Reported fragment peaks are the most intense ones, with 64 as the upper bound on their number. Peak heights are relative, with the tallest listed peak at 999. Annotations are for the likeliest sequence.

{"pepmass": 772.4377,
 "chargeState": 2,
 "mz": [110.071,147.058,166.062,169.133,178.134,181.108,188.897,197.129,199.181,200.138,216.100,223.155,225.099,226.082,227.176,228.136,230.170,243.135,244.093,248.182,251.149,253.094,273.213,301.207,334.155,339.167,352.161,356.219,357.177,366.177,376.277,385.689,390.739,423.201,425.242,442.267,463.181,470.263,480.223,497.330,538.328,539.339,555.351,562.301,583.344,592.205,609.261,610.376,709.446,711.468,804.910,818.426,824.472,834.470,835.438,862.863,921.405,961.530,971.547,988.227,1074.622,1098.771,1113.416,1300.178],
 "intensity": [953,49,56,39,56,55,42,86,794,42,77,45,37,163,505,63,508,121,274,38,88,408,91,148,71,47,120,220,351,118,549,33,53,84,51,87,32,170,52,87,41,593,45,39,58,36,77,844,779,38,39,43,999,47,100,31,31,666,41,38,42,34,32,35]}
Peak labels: 376.277: y1 | 539.339: y2 | 610.376: y3 | 709.446: y4 | 824.472: y5 | 961.530: y6 | 1074.622: y7 | 227.176: b2 | 356.219: b3 | 470.263: b4 | 583.344: b5 | 835.438: b7 | 199.181: a2 | 442.267: a4 | 555.351: a5 | 200.138: internal NL-CO | 216.100: internal EN-CO | 223.155: internal LH-CO | 225.099: internal HD-CO | 226.082: internal EN-H2O | 228.136: internal NL | 243.135: internal IE | 244.093: internal EN | 251.149: internal LH | 253.094: internal HD | 339.167: internal IEN-H2O | 352.161: internal HDV | 357.177: internal IEN | 366.177: internal LHD | 423.201: internal HDVA | 480.223: internal NLHD | 110.071: imm(H) | 230.170: intact tag
Top candidate: IIENLHDVAYK(+229.16)
Conf.: 99%
Calculated mass: 1542.8609 Da; Share of listed intensity explained: 86%; Bonds covered: 9 of 10; From protein: Cytochrome b-c1 complex subunit 2, mitochondrial (Uqcrc2, Q9DB77); Position in protein: 173-183; Neutral mass: 1542.861 Da

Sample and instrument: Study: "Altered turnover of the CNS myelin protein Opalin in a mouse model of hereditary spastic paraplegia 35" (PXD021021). This one is from Mus musculus. Sample conditions: material: brain myelin; mixed conditions: wild type and FA2H knockout at 6, 13 and 17 months. Digestion protease: trypsin. The peptides were measured on LTQ Orbitrap Velos. Note that fragments of known charge are reported as if singly charged.